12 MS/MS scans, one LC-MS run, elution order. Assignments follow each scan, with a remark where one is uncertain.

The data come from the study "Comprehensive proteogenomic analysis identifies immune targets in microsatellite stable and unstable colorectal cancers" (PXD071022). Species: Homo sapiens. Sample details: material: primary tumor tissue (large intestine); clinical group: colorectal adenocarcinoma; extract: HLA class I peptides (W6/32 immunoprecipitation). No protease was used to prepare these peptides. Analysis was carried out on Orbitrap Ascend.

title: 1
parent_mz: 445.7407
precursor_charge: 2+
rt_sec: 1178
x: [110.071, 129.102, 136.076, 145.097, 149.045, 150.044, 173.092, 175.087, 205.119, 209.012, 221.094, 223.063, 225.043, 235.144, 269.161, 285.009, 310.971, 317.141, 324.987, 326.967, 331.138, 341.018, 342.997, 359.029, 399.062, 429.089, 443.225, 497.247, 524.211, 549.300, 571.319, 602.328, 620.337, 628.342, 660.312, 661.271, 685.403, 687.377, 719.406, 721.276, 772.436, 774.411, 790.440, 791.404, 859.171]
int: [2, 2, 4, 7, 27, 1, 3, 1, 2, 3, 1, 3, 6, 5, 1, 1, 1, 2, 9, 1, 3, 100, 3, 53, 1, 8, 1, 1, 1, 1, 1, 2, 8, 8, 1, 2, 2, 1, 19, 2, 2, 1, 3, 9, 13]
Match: VYGKSSHL
Confidence in the match: 90%
Modified residues: none; Molecular formula: C40H63N11O12; Observed mass: 889.467 Da
Labelled peaks: 110.071 [immonium H], 136.076 [immonium Y], 235.144 [a2], 269.161 [y2], 443.225 [y4], 571.319 [y5], 628.342 [y6], 791.404 [y7]

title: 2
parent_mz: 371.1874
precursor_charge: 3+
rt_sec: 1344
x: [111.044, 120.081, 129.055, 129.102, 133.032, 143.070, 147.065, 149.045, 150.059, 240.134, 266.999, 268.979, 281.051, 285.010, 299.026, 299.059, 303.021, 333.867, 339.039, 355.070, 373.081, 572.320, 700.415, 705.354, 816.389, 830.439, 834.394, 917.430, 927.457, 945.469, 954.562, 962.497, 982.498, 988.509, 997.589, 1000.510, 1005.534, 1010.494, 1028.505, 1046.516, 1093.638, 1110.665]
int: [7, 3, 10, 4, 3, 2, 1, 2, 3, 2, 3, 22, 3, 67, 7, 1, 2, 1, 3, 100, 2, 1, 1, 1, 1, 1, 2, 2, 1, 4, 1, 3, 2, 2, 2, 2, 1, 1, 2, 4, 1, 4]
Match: KEKGKFEDM
Confidence in the match: 60%
Observed mass: 1110.540 Da
Labelled peaks: 120.081 [immonium F], 150.059 [y1], 240.134 [b2-H2O], 700.415 [b6-H2O], 830.439 [b7-NH3], 945.469 [b8-NH3], 962.497 [b8]

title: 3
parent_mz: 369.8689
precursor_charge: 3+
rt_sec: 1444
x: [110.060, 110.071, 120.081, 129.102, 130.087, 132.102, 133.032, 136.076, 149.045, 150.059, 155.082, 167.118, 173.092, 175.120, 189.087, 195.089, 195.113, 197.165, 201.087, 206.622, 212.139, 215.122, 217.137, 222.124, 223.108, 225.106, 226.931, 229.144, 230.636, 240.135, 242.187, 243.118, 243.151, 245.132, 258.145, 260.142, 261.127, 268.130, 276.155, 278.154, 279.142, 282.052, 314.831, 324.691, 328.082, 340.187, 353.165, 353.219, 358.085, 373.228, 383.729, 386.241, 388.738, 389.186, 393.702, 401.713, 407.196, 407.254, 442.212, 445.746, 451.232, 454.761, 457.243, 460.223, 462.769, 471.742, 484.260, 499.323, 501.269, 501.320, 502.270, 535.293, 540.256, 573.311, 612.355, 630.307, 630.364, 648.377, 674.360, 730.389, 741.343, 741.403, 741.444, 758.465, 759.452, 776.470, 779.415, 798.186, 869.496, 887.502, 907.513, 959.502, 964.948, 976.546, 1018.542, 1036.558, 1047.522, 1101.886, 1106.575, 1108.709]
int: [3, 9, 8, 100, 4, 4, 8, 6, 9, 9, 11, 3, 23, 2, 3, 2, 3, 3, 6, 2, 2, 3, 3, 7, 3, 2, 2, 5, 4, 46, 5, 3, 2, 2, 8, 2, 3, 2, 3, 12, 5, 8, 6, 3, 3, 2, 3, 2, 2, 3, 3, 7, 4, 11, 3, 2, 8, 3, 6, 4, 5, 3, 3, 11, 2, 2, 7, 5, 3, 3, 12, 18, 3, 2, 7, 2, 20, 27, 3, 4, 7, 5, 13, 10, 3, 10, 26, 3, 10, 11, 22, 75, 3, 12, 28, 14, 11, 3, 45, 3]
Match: AEKMLKEKM
Confidence in the match: 99%
Modified residues: none; Molecular formula: C47H86N12O14S2; Source protein: Plectin (PLEC, Q15149); Observed mass: 1106.585 Da
Labelled peaks: 150.059 [y1], 173.092 [a2], 201.087 [b2], 260.142 [y2-H2O], 261.127 [y2-NH3], 278.154 [y2], 324.691 [y5++], 373.228 [internal-KML], 386.241 [internal-KEK], 389.186 [y3-H2O], 407.196 [y3], 442.212 [b4-H2O], 445.746 [y7-NH3++], 460.223 [b4], 499.323 [internal-LKEK], 501.320 [internal-KMLK], 502.270 [internal-EKML], 535.293 [y4], 573.311 [b5], 630.364 [y5-H2O], 648.377 [y5], 779.415 [y6], 907.513 [y7], 1018.542 [y8-H2O], 1036.558 [y8]

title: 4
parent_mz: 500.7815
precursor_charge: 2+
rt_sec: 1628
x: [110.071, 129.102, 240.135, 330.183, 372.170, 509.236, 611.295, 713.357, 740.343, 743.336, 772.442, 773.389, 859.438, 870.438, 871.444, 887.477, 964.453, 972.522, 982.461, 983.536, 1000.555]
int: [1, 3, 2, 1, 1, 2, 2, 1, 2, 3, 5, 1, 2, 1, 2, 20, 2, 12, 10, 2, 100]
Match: LDRAQERL
Confidence in the match: 90%
Modified residues: none; Molecular formula: C41H73N15O14; Observed mass: 999.548 Da
Labelled peaks: 713.357 [b6], 772.442 [y6], 870.438 [y7-NH3], 887.477 [y7], 1000.555 [parent]

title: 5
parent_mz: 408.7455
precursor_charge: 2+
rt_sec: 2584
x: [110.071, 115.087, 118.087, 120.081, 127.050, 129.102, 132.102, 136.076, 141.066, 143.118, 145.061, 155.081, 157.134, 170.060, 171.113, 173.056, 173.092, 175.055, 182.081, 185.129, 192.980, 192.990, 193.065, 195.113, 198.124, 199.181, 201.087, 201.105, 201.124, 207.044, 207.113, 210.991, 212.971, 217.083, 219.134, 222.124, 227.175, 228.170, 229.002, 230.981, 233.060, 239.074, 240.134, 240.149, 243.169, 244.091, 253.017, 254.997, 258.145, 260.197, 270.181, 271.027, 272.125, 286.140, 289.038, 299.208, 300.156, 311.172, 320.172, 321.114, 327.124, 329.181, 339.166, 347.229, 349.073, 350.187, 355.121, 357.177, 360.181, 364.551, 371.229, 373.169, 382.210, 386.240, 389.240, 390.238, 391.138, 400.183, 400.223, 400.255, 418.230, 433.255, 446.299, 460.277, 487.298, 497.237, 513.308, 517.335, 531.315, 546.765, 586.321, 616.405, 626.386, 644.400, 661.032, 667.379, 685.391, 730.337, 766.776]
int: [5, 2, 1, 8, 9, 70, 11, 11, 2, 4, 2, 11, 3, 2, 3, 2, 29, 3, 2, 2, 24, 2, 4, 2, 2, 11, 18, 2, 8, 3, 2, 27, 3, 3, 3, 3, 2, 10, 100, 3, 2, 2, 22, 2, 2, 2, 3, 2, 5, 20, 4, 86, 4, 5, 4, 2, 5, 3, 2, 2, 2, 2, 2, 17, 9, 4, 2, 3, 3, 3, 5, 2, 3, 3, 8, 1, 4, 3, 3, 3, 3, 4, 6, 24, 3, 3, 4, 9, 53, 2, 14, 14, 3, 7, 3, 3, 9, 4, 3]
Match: AEVAVKSL
Confidence in the match: 90%
Could also be: AEVIGSKL (prob. 10%)
Different peptides fit this precursor.
Modified residues: none; Molecular formula: C36H65N9O12; Source protein: Nucleolar complex protein 3 homolog (NOC3L, Q8WTT2); Observed mass: 815.476 Da
Labelled peaks under the best match: 132.102 [y1], 173.092 [a2], 201.087 [b2], 201.124 [y2-H2O], 219.134 [y2], 300.156 [b3], 347.229 [y3], 446.299 [y4], 517.335 [y5], 616.405 [y6], 667.379 [b7-H2O], 685.391 [b7]

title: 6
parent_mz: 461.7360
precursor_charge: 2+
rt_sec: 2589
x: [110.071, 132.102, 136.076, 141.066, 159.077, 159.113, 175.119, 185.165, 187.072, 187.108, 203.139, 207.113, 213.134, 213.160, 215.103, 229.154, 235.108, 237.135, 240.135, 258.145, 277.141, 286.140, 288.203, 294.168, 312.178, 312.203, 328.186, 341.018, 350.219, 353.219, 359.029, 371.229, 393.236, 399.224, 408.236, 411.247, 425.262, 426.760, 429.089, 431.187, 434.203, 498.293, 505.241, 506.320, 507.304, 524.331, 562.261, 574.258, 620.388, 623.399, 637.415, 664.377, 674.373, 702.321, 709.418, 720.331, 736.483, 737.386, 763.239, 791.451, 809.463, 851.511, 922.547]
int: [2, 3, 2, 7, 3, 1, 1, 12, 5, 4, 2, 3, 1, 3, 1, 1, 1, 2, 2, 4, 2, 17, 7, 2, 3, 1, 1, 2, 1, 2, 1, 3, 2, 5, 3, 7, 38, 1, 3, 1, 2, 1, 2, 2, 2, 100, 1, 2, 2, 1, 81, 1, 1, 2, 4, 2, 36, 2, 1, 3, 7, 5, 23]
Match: YAAQASQAL
Confidence in the match: 90%
Modified residues: none; Molecular formula: C40H63N11O14; Source protein: Dolichyl-diphosphooligosaccharide--protein glycosyltransferase subunit 2 (RPN2, P04844); Observed mass: 921.457 Da
Labelled peaks: 132.102 [y1], 136.076 [immonium Y], 203.139 [y2], 207.113 [a2], 235.108 [b2], 434.203 [b4], 505.241 [b5], 574.258 [b6-H2O], 702.321 [b7-H2O], 720.331 [b7]
Likely interfering peptide: ADVLVHRL, 2+, precursor 461.78. Ions: 187.072 [b2], 286.140 [b3], 288.203 [y2], 399.224 [b4], 425.262 [y3], 498.293 [b5], 524.331 [y4], 637.415 [y5], 736.483 [y6], 791.451 [b7], 851.511 [y7]

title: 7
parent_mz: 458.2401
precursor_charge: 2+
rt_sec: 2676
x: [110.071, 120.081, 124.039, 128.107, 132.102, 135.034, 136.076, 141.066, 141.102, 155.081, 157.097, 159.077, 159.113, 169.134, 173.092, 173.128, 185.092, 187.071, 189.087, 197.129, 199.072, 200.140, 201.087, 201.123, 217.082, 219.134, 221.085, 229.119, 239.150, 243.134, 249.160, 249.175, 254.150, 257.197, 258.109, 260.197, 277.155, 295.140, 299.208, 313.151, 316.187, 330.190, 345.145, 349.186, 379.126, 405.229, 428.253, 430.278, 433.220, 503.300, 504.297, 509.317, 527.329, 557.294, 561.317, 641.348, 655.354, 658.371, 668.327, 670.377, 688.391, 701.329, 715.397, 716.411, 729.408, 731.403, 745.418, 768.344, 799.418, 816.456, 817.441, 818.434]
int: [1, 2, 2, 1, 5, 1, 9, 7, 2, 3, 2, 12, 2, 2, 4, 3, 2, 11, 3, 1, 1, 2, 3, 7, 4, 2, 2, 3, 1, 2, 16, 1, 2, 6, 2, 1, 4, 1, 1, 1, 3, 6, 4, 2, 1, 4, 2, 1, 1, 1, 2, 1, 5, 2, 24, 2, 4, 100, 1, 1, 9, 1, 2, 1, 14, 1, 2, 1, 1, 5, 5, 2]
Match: GEAPGVVRM
Confidence in the match: 99%
Modified residues: none; Molecular formula: C38H66N12O12S; Source protein: Ciliogenesis and planar polarity effector 2 (CPLANE2, Q9BU20); Observed mass: 914.466 Da
Labelled peaks: 155.081 [internal-PG], 157.097 [internal-GV], 159.077 [a2], 173.092 [internal-EA-CO], 187.071 [b2], 201.087 [internal-EA], 254.150 [internal-PGV], 258.109 [b3], 405.229 [y3], 504.297 [y4], 509.317 [internal-PGVVR], 561.317 [y5], 641.348 [y6-NH3], 658.371 [y6], 729.408 [y7]

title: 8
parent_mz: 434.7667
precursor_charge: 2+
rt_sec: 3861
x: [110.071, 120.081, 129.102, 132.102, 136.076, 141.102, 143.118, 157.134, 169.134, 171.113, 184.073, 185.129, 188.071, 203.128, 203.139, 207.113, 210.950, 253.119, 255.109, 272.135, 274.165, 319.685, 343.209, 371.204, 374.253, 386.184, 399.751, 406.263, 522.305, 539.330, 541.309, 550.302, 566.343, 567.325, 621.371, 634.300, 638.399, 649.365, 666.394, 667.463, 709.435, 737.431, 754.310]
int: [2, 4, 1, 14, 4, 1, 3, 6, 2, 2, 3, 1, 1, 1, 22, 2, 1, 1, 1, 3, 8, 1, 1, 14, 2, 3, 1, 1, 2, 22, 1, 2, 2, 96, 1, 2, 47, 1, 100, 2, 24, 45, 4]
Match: RDVPVVAI
Confidence in the match: 99%
Modified residues: none; Molecular formula: C39H69N11O11; Source protein: Cytosolic phospholipase A2 (PLA2G4A, P47712); Observed mass: 867.519 Da
Labelled peaks: 132.102 [y1], 143.118 [internal-VA-CO], 171.113 [internal-VA], 185.129 [y2-H2O], 203.139 [y2], 255.109 [b2-NH3], 272.135 [b2], 343.209 [a3], 371.204 [b3], 539.330 [a5], 550.302 [b5-NH3], 567.325 [b5], 638.399 [a6], 649.365 [b6-NH3], 666.394 [b6], 709.435 [a7], 737.431 [b7]

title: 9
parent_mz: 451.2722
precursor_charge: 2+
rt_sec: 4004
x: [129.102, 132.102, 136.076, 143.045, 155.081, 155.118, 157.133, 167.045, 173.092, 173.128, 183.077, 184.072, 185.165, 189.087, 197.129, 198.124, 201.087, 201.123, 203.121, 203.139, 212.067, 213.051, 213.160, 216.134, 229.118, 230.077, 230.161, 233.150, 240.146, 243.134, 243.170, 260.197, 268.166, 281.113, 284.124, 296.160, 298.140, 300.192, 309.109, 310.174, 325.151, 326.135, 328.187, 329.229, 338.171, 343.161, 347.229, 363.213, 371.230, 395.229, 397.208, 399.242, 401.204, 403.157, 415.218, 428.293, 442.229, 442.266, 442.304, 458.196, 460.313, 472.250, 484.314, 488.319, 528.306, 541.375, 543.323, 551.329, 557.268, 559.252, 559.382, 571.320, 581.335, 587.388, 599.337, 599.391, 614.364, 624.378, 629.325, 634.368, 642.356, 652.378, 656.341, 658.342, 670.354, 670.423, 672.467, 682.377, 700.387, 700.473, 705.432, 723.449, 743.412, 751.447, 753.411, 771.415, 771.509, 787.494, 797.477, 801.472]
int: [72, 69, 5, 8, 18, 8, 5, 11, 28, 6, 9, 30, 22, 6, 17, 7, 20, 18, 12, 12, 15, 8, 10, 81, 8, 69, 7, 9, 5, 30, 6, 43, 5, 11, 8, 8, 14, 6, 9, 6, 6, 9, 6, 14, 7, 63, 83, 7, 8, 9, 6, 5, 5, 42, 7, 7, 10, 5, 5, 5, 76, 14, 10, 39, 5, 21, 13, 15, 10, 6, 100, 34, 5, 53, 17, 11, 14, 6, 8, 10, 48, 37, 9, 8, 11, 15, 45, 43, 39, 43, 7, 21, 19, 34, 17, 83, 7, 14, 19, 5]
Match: NDIVISKL
Confidence in the match: 99%
Modified residues: none; Molecular formula: C40H72N10O13; Source protein: Protein Red (IK, Q13123); Observed mass: 900.530 Da
Labelled peaks: 132.102 [y1], 212.067 [b2-H2O], 213.051 [b2-NH3], 230.077 [b2], 243.170 [y2-NH3], 260.197 [y2], 300.192 [internal-VIS], 325.151 [b3-H2O], 326.135 [b3-NH3], 328.187 [internal-DIV], 343.161 [b3], 347.229 [y3], 442.229 [b4], 442.266 [parent-H2O++], 442.304 [y4-H2O], 460.313 [y4], 541.375 [y5-H2O], 559.382 [y5], 672.467 [y6], 753.411 [b7-NH3], 787.494 [y7]

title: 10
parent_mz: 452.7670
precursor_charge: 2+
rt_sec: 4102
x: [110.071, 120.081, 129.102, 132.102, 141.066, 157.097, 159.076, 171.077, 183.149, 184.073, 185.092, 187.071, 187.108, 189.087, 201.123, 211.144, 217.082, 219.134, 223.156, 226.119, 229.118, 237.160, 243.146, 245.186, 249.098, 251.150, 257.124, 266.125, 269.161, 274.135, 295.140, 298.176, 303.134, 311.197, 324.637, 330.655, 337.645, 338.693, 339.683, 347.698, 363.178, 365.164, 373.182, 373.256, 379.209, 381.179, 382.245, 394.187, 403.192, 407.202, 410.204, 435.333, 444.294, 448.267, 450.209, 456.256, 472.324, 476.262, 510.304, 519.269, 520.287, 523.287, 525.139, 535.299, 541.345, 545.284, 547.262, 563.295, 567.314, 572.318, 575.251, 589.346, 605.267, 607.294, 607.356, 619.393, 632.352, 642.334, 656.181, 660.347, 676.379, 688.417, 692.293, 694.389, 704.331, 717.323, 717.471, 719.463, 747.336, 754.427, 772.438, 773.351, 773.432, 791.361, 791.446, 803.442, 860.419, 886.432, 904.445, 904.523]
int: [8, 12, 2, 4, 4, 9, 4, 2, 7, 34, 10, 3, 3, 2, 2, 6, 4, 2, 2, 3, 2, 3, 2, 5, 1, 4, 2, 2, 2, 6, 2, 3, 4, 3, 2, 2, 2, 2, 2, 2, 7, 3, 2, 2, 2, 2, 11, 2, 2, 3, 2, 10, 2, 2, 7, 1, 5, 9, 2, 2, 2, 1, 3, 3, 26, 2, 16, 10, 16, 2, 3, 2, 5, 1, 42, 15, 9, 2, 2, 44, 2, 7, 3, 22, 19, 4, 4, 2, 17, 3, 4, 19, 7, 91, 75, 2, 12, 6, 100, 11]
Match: LPSPQHIL
Confidence in the match: 99%
Modified residues: none; Molecular formula: C42H69N11O11; Source protein: NADH-cytochrome b5 reductase 3 (CYB5R3, P00387); Observed mass: 903.519 Da
Labelled peaks: 110.071 [immonium H], 132.102 [y1], 183.149 [a2], 211.144 [b2], 245.186 [y2], 298.176 [b3], 338.693 [y6-H2O++], 347.698 [y6++], 363.178 [internal-PQH], 379.209 [internal-QHI], 382.245 [y3], 410.204 [internal-PSPQ], 450.209 [internal-SPQH], 476.262 [internal-PQHI], 510.304 [y4], 523.287 [b5], 547.262 [internal-PSPQH], 607.356 [y5], 632.352 [a6], 642.334 [b6-H2O], 660.347 [b6], 676.379 [y6-H2O], 694.389 [y6], 773.432 [b7], 791.446 [y7], 904.523 [parent]

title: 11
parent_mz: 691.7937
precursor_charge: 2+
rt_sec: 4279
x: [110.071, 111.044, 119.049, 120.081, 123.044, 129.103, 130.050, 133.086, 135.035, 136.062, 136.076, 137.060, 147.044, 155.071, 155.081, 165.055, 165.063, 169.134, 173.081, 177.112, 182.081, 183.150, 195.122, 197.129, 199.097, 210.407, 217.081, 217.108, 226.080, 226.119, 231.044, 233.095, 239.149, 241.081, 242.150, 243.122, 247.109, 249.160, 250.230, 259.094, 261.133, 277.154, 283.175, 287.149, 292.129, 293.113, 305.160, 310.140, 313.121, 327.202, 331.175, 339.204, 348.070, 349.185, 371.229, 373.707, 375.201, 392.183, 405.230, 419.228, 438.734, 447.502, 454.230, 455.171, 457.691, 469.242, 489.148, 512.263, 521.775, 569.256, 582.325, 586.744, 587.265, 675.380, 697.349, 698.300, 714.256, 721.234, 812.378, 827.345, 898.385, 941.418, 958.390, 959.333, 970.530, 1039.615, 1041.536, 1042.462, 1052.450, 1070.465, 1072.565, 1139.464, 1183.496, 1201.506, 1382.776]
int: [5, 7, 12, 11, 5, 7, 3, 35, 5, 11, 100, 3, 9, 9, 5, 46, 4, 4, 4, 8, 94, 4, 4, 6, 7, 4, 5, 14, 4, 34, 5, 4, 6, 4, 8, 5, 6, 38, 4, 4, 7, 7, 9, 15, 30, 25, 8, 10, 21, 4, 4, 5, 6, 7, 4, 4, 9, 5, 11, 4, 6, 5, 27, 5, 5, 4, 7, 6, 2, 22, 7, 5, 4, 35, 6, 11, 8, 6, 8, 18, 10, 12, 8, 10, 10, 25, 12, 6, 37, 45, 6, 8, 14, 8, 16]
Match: ATAPQLDDEEMY
Confidence in the match: 99%
Modified residues: none; Molecular formula: C58H87N13O24S; Source protein: Marginal zone B- and B1-cell-specific protein (MZB1, Q8WU39); Observed mass: 1381.573 Da
Labelled peaks: 136.076 [immonium Y], 155.081 [b2-H2O], 182.081 [y1], 226.119 [b3-H2O], 313.121 [y2], 339.204 [internal-PQL], 454.230 [internal-PQLD], 469.242 [b5], 489.148 [internal-DDEE], 569.256 [internal-PQLDD], 582.325 [b6], 697.349 [b7], 698.300 [internal-PQLDDE], 812.378 [b8], 941.418 [b9], 1052.450 [b10-H2O], 1070.465 [b10], 1139.464 [y9], 1183.496 [b11-H2O], 1201.506 [b11]

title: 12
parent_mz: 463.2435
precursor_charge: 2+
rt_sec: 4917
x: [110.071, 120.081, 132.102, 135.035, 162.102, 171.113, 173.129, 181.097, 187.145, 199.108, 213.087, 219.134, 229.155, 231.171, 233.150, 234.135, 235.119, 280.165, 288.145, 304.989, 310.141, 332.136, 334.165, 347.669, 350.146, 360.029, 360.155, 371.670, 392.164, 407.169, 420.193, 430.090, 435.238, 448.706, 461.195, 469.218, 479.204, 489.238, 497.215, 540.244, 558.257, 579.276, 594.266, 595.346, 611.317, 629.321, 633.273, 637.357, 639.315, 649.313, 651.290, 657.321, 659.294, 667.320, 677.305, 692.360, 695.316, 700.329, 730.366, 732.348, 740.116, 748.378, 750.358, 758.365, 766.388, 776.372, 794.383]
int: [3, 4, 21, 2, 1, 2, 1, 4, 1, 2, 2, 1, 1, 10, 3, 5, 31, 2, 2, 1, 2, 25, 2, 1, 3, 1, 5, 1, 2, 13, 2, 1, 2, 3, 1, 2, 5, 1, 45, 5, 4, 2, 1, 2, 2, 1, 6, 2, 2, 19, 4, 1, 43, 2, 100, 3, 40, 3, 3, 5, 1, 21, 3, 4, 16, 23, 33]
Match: HPDFPTVL
Confidence in the match: 99%
Modified residues: none; Molecular formula: C44H64N10O12; Source protein: Structural maintenance of chromosomes protein 6 (SMC6, Q96SB8); Observed mass: 924.472 Da
Labelled peaks: 110.071 [immonium H], 120.081 [immonium F], 132.102 [y1], 171.113 [internal-PT-CO], 181.097 [internal-PT-H2O], 199.108 [internal-PT], 213.087 [internal-PD], 231.171 [y2], 235.119 [b2], 332.136 [b3-H2O], 350.146 [b3], 360.155 [internal-PDF], 469.218 [a4], 479.204 [b4-H2O], 497.215 [b4], 558.257 [internal-PDFPT], 594.266 [b5], 657.321 [internal-PDFPTV], 667.320 [a6], 677.305 [b6-H2O], 695.316 [b6], 766.388 [a7], 776.372 [b7-H2O], 794.383 [b7]